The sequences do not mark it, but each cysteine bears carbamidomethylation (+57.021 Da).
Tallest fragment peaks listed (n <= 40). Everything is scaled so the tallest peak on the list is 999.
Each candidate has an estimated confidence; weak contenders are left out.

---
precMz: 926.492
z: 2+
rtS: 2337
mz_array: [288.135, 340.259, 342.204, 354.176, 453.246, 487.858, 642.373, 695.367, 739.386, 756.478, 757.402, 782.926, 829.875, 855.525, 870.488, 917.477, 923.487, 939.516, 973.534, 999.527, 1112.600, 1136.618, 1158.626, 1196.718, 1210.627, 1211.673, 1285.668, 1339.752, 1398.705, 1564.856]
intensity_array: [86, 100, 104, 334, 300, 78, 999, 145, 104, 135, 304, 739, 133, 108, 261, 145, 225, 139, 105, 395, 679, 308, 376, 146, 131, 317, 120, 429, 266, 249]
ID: WTPQQVLELDPAWLR
Reliability: very high, 99%
PTMs: none
Elemental formula: C87H130N22O23
Backbone bonds with an ion: 8 of 14
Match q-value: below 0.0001
Observed mass: 1850.969 Da
Explained peaks:
642.373: y5
757.402: y6
870.488: y7
999.527: y8
1112.600: y9
1211.673: y10
1339.752: y11
1564.856: y13
782.926: y13²⁺
288.135: b2
1210.627: b10
739.386: y6-H2O
917.477: p-H2O²⁺
342.204: internal-VLE
354.176: internal-PQQ
453.246: internal-PQQV

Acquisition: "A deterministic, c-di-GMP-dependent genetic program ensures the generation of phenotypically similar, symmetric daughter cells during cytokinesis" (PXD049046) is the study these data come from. Taxonomy: Myxococcus xanthus. The sample: material: cells; treatment: biotin 100 µM and cephalexin 35 µg/ml; time: 4 h; medium: 1% CTT liquid medium; extract: streptavidin enrichment of biotinylated proteins, on-bead tryptic digest. Digestion enzyme: trypsin. These are HCD spectra acquired on Orbitrap Exploris 480.